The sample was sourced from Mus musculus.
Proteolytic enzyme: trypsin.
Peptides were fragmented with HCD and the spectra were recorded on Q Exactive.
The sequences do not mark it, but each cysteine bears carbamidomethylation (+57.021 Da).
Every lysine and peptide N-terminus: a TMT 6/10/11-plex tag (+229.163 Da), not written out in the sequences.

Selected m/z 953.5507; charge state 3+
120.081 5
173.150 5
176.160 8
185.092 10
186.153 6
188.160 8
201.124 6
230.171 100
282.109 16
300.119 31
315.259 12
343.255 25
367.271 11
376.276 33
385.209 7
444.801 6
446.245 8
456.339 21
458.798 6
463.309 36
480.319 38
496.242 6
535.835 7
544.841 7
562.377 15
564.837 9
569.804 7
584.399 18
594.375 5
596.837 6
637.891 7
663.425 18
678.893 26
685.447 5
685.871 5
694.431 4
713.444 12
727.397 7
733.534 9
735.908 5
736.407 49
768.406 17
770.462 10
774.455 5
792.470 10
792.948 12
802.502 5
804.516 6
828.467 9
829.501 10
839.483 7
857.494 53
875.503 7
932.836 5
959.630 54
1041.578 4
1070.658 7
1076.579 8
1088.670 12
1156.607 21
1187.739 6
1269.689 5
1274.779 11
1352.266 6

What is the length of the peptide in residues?
Number of residues: 20.

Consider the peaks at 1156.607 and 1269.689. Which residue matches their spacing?
Gap 113.082: leucine or isoleucine (L/I), residue mass 113.084.

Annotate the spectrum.
int SP: 185.092
int LS: 201.124
whole tag: 230.171
int PSD-H2O: 282.109
int PSD: 300.119
a1: 315.259
b1: 343.255
y2^2+: 367.271
y1: 376.276
b2: 456.339
y4^2+: 480.319
y5-H2O^2+: 535.835
y5^2+: 544.841
b3: 584.399
y6^2+: 594.375
y7^2+: 637.891
a4: 685.447
y8^2+: 694.431
b4: 713.444
y2: 733.534
b5: 770.462
a6: 829.501
b6-H2O: 839.483
b6: 857.494
y4: 959.630
b8: 1041.578
y5-H2O: 1070.658
y5: 1088.670
b9: 1156.607
y6: 1187.739
b10: 1269.689
y7: 1274.779

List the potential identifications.
* LLQEGSPSDITTLSVEPEKK: 0.99